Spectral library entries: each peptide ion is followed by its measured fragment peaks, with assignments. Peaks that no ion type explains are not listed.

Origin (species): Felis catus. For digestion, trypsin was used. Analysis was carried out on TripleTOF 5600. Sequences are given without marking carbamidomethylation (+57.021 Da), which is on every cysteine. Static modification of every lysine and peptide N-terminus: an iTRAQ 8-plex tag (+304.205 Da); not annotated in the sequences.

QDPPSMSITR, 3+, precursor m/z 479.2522
(175.122 74) y1
(389.255 45) y3
(433.270 43) b1
(548.298 80) b2
(607.320 43) y5
(645.342 25) b3
(676.355 28) y6-H2O
(694.369 55) y6
(791.417 100) y7
Certainty: 0.99

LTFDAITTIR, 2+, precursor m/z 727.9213
(158.090 10) y1-NH3
(175.119 53) y1
(288.204 12) y2
(305.210 21) intact tag
(364.149 9) internal TFD
(390.297 15) a1
(418.290 88) b1
(490.306 10) y4
(501.328 9) b2-H2O
(519.338 13) b2
(603.372 9) y5
(674.420 100) y6
(781.438 25) b4
(789.451 16) y7
(852.486 18) b5
(936.511 12) y8
(965.570 11) b6
(1037.573 79) y9
Certainty: 0.99

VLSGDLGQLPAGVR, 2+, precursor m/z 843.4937
(175.118 6) y1
(325.186 2) internal PAGV
(376.290 4) a1
(404.277 28) b1
(499.300 6) y5
(517.372 3) b2
(604.398 3) b3
(776.458 3) b5
(797.450 3) y8
(910.555 8) y9
(1074.609 4) b8
(1169.615 9) y12
(1169.675 2) b9-H2O
(1282.705 20) y13
(1685.980 100) prec
Certainty: 0.99

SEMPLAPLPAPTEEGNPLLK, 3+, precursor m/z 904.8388
(169.097 10) internal AP
(171.113 7) internal PT-CO
(181.098 7) internal PT-H2O
(183.151 18) internal PL-CO
(199.108 5) internal PT
(211.144 16) internal PL
(259.094 6) internal EE
(282.181 6) internal PLA
(305.211 13) intact tag
(310.139 7) internal PTE-H2O
(328.150 8) internal PTE
(392.252 6) b1
(451.312 46) y1
(521.285 37) b2
(564.397 28) y2
(624.328 12) a3
(652.325 100) b3
(677.489 5) y3
(749.374 6) b4
(774.545 41) y4
(834.466 6) a5
(862.464 44) b5
(933.495 57) b6
(945.602 5) y6
(1143.640 13) b8
(1311.734 7) b10
(1401.801 6) y10
Certainty: 0.99